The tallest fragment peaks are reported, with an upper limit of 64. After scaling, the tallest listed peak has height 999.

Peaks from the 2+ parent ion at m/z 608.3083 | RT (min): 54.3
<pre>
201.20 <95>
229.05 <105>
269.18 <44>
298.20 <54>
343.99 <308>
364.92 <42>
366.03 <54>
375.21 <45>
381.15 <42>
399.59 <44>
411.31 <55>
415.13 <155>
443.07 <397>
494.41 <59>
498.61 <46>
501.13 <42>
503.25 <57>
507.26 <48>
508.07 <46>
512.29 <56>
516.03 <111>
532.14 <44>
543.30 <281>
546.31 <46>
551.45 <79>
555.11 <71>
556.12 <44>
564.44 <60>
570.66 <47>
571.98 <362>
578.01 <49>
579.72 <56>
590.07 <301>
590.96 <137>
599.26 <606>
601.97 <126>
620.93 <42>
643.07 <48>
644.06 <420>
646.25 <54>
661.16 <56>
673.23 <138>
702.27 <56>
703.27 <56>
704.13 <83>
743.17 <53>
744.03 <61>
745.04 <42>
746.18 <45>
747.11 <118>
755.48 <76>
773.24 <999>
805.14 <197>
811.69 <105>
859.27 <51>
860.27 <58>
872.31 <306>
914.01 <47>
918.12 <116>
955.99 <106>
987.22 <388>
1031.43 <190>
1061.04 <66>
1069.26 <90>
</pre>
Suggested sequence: DLDVETPADLK (prob. 0.99)
Modified residues: none | Calculated monoisotopic mass: 1214.6030 Da | Explained intensity: 57% | Cleavages seen: 7 of 10 | Precursor neutral mass: 1214.602 Da
Ion assignments:
<pre>
201.20 <95> (a2)
229.05 <105> (b2)
269.18 <44> (?)
298.20 <54> (?)
343.99 <308> (b3)
364.92 <42> (?)
366.03 <54> (?)
375.21 <45> (y3)
381.15 <42> (?)
399.59 <44> (?)
411.31 <55> (?)
415.13 <155> (a4)
443.07 <397> (b4)
494.41 <59> (?)
498.61 <46> (?)
501.13 <42> (?)
503.25 <57> (?)
507.26 <48> (?)
508.07 <46> (?)
512.29 <56> (?)
516.03 <111> (?)
532.14 <44> (?)
543.30 <281> (y5)
546.31 <46> (?)
551.45 <79> (?)
555.11 <71> (?)
556.12 <44> (?)
564.44 <60> (?)
570.66 <47> (?)
571.98 <362> (b5)
578.01 <49> (?)
579.72 <56> (?)
590.07 <301> (?)
590.96 <137> (?)
599.26 <606> (prec-18^2)
601.97 <126> (?)
620.93 <42> (?)
643.07 <48> (?)
644.06 <420> (y6)
646.25 <54> (?)
661.16 <56> (?)
673.23 <138> (b6)
702.27 <56> (?)
703.27 <56> (?)
704.13 <83> (?)
743.17 <53> (?)
744.03 <61> (?)
745.04 <42> (?)
746.18 <45> (?)
747.11 <118> (?)
755.48 <76> (?)
773.24 <999> (y7)
805.14 <197> (?)
811.69 <105> (?)
859.27 <51> (?)
860.27 <58> (?)
872.31 <306> (y8)
914.01 <47> (?)
918.12 <116> (?)
955.99 <106> (?)
987.22 <388> (y9)
1031.43 <190> (?)
1061.04 <66> (?)
1069.26 <90> (b10)
</pre>

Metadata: The protease used was trypsin. These are CID spectra acquired on Orbitrap Fusion Lumos. Low-resolution MS/MS; allow 0.5 m/z on fragment masses.